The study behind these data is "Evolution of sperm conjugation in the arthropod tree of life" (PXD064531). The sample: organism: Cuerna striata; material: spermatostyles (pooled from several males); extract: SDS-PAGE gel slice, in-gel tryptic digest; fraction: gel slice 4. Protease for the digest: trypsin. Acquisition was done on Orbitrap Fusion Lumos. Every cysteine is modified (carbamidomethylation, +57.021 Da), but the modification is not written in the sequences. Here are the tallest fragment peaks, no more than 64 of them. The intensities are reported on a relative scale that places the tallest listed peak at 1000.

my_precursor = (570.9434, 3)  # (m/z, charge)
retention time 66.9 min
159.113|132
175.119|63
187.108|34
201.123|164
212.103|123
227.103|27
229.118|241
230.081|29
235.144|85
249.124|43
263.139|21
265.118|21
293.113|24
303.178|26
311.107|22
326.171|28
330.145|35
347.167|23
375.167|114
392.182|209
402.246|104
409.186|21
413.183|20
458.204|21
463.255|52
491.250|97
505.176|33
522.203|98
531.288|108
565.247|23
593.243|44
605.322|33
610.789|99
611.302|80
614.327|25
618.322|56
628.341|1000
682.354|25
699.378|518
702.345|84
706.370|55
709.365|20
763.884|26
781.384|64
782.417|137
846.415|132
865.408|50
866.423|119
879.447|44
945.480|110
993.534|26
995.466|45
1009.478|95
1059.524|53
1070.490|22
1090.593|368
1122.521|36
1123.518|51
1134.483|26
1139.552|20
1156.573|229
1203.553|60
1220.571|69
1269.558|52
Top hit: VEYVPNYM(+15.99)APEVQR, probability 99%
PTMs: oxidation on M8 | Elemental formula: C76H115N19O24S | Cleavages seen: 12 of 13 | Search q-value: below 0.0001 | Source protein: Uncharacterized protein (g.15095, A0A1B6FW22) | Protein positions: 88-101
Assigned peaks: 628.341 [y5], 699.378 [y6], 229.118 [b2], 1156.573 [y10-CH4SO], 392.182 [b3], 201.123 [a2], 782.417 [y7-CH4SO], 846.415 [y7], 212.103 [int(PN)], 375.167 [int(PNY)], 945.480 [y8-CH4SO], 531.288 [y4], 402.246 [y3], 610.789 [y10²⁺], 522.203 [int(PNYM(+15.99))], 491.250 [b4], 1009.478 [y8], 235.144 [int(YV-CO)], 702.345 [b6], 1220.571 [y10], 175.119 [y1], 1203.553 [y10-NH3], 1059.524 [y9-CH4SO], 463.255 [a4], 1123.518 [y9], 865.408 [b7], 593.243 [int(PNYM(+15.99)A)], 326.171 [int(PEV)], 227.103 [int(PE)], 303.178 [y2], 682.354 [y6-NH3], 293.113 [int(EY)], 311.107 [int(YM(+15.99))], 263.139 [int(YV)], 265.118 [int(EY-CO)]